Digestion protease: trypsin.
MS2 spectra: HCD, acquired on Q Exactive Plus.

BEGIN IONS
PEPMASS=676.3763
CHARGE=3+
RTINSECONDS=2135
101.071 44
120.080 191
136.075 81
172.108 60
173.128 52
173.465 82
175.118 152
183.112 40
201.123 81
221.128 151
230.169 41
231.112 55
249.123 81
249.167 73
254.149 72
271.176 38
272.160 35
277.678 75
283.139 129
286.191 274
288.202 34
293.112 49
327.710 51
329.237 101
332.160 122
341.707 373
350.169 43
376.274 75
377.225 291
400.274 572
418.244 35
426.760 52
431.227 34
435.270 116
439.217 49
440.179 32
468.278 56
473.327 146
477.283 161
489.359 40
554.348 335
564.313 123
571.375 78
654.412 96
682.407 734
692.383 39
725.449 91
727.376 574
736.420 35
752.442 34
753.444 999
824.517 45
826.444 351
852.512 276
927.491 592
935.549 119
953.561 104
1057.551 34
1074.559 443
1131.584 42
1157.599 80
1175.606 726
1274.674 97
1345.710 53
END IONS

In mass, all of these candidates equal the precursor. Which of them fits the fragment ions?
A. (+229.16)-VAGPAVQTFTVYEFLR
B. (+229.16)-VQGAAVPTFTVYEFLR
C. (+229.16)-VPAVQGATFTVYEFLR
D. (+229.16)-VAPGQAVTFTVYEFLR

Option D.

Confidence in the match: firm, 99%
Matched peaks: y1 at 175.12; y2 at 288.20; y3 at 435.27; y4 at 564.31; y5 at 727.38; y6 at 826.44; y7 at 927.49; y8 at 1074.56; y9 at 1175.61; y10 at 1274.67; y11 at 1345.71; b1 at 329.24; b2 at 400.27; b4 at 554.35; b5 at 682.41; b6 at 753.44; b7 at 852.51; b8 at 953.56; y2-17 at 271.18; y3-17 at 418.24; y9-18 at 1157.60; b6-17 at 736.42; b8-18 at 935.55; a5 at 654.41; a6 at 725.45; a7 at 824.52; internal VT-28 at 173.13; internal VT-18 at 183.11; internal VT at 201.12; internal TF-28 at 221.13; internal TF-18 at 231.11; internal TF at 249.12; internal AVT-18 at 254.15; internal AVT at 272.16; internal PGQ at 283.14; internal YE at 293.11; internal TFT-18 at 332.16; internal TFT at 350.17; internal YEF at 440.18; immonium Q at 101.07; immonium F at 120.08; immonium Y at 136.08; cleaved tag at 230.17